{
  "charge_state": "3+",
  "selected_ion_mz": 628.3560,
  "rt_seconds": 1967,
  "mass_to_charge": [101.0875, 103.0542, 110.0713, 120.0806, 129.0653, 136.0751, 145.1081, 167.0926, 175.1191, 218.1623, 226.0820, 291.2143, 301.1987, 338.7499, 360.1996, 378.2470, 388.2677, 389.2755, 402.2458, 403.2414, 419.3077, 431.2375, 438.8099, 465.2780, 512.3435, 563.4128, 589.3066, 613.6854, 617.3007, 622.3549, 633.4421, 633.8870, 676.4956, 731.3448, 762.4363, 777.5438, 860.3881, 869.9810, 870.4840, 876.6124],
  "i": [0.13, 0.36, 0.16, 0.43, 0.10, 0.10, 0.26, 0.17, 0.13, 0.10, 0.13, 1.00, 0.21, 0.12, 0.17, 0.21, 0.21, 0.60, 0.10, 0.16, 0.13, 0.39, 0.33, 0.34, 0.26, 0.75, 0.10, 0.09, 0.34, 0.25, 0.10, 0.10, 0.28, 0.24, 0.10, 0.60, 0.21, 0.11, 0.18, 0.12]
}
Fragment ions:
y1+ +K[iTRAQ4plex] 291.2143
y2+ +K[iTRAQ4plex] 563.4128
y3+ +I 676.4956
y3++ 338.7499
y4+ +T 777.5438
y4++ 389.2755
y5+ +V 876.6124
y5++ 438.8099
y6++ +F 512.3435
y8++ +NE 633.8870
y10++ +AE[Carbamidomethyl] 762.4363
b2+ +[iTRAQ4plex]-TN 360.1996
b3+ +A 431.2375
b4+ +E[Carbamidomethyl] 617.3007
b5+ +N 731.3448
b6+ +E 860.3881
a1+ 218.1623
a3+ 403.2414
a4+ 589.3066
p-H2O+++ 622.3549
Imm-F 120.0806
tag ion 145.1081
Proposed peptides:
* [iTRAQ4plex]-TNAE[Carbamidomethyl]NEFVTIK[iTRAQ4plex]K[iTRAQ4plex] [probable, 90%]
PTMs: an iTRAQ 4-plex tag on the N-terminus, carbamidomethylation on E4, an iTRAQ 4-plex tag on K11 and an iTRAQ 4-plex tag on K12 | Precursor error: -3.4 ppm | Bonds covered: 10 of 11 | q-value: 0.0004 | Source protein: Keratin, type II cytoskeletal 1 (KRT1, P04264) | Protein's organism: Homo sapiens | Stretches of unproven order: T1-N2

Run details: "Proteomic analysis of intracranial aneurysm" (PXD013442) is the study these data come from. Material from Homo sapiens was analysed. The sample: material: brain vessel tissue; groups in itraq mix: control and three intracranial aneurysm subgroups (pooled). The proteins underwent trypsin digestion. The measurements used LTQ Orbitrap as the mass spectrometer and HCD for fragmentation.